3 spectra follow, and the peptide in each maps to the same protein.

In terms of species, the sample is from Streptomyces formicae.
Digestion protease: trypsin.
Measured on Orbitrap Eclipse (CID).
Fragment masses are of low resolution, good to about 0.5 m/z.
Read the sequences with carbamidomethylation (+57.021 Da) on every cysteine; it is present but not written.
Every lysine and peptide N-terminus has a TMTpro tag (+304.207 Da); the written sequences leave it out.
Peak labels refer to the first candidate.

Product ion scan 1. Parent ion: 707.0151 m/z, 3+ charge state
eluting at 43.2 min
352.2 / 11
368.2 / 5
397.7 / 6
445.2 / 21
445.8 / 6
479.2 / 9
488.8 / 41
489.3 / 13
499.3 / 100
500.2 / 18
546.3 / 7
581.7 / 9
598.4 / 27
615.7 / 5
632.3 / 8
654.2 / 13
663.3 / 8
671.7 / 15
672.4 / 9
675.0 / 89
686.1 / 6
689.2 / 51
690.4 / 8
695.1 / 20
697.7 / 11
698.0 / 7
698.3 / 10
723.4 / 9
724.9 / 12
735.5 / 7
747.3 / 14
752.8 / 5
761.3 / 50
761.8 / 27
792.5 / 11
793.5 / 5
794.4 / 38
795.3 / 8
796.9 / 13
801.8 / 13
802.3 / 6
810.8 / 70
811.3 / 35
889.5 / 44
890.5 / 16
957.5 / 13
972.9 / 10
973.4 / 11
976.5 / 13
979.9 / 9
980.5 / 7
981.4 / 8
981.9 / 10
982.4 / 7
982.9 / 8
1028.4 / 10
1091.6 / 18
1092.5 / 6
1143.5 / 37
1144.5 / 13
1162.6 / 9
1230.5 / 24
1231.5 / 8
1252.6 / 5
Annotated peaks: y4 = 499.3, y5 +V = 598.4, y6 +H = 735.5, y6²⁺ = 368.2, y7 +G = 792.5, y8 +P = 889.5, y8²⁺ = 445.2, y9 +S = 976.5, y9²⁺ = 488.8, y10 +D = 1091.6, y11 +A = 1162.6, y11²⁺ = 581.7, y12²⁺ +Y = 663.3, b4 = 723.4, b5 +A = 794.4, b5²⁺ = 397.7, b6 +Y = 957.5, b7 +A = 1028.4, b8 +D = 1143.5, b9 +S = 1230.5, b9²⁺ = 615.7, b12²⁺ +PGH = 761.3, b13²⁺ +V = 810.8, b16²⁺ +PVQ = 973.4, b13-H2O²⁺ = 801.8, y4 13C = 500.2, y7 13C = 793.5, b5 13C = 795.3, y8 13C = 890.5, y10 13C = 1092.5, b8 13C = 1144.5, b9 13C = 1231.5
Possible peptides:
1. SNGCAYADSPGHVPVQR 0.99

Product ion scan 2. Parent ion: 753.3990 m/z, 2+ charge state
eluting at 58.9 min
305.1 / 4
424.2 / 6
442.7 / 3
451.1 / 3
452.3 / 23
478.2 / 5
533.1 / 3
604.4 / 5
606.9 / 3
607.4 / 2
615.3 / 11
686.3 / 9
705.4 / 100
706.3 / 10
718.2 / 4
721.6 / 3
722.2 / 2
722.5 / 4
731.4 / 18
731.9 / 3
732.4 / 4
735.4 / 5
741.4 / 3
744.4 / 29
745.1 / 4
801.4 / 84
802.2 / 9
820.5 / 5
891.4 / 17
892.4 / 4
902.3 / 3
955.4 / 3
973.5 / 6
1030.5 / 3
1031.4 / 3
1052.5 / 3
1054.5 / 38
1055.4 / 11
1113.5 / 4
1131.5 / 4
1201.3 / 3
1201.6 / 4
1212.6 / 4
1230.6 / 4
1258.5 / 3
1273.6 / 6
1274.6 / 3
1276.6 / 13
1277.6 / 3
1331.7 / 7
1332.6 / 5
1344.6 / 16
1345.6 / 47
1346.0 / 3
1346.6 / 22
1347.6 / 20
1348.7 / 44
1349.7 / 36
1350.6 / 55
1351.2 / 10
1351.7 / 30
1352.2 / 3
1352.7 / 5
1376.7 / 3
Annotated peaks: y6 = 604.4, y7 +T = 705.4, y8 +D = 820.5, y9 +A = 891.4, y10 +Y = 1054.5, b1 +F = 452.3, b2 +Y = 615.3, b3 +A = 686.3, b4 +D = 801.4, b6 +TA = 973.5, b7 +G = 1030.5, b8 +T = 1131.5, b9 +V = 1230.6, b10 +T = 1331.7, b6-H2O = 955.4, b8-H2O = 1113.5, b9-H2O = 1212.6, a1 = 424.2, prec-H2O²⁺ = 744.4, y7 13C = 706.3, y9 13C = 892.4, b7 13C = 1031.4, y10 13C = 1055.4, b10 13C = 1332.6
Possible peptides:
1. FYADTAGTVTR 0.99

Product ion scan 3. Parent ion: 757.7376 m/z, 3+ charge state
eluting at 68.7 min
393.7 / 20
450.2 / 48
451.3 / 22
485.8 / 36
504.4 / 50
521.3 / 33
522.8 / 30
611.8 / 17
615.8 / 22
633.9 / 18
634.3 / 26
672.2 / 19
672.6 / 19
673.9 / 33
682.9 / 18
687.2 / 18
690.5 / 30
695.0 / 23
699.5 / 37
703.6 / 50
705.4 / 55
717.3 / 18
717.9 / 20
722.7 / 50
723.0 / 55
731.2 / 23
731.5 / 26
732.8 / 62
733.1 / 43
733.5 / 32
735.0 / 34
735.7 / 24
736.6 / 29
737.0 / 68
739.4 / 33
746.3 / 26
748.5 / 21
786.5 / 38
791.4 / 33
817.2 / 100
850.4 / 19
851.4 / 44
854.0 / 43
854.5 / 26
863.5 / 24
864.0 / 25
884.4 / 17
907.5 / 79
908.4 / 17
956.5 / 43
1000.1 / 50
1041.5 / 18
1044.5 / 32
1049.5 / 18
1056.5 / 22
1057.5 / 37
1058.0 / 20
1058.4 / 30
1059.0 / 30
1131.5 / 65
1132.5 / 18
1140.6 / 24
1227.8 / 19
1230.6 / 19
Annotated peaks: y6 = 690.5, y7 +C = 850.4, y8 +G = 907.5, y9 +H = 1044.5, y9²⁺ = 522.8, y10 +S = 1131.5, y11 +V = 1230.6, y11²⁺ = 615.8, y13²⁺ +AA = 687.2, y17²⁺ = 884.4, b2 +AQ = 504.4, b5 +PGQ = 786.5, b8 +IAA = 1041.5, b9 +V = 1140.6, b10 +S = 1227.8, b11²⁺ +H = 682.9, b13²⁺ +GC = 791.4, y8 13C = 908.4, y10 13C = 1132.5
Possible peptides:
1. AQPGQIAAVSHGCPSALFR 0.99

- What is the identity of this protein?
  TldD family protein, Actinobacterial subgroup (KY5_1721, A0A291Q4W2).

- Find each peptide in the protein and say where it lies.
  FYADTAGTVTR (174-184), SNGCAYADSPGHVPVQR (362-378), AQPGQIAAVSHGCPSALFR (476-494).

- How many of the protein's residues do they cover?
  9% (47 of 507 residues).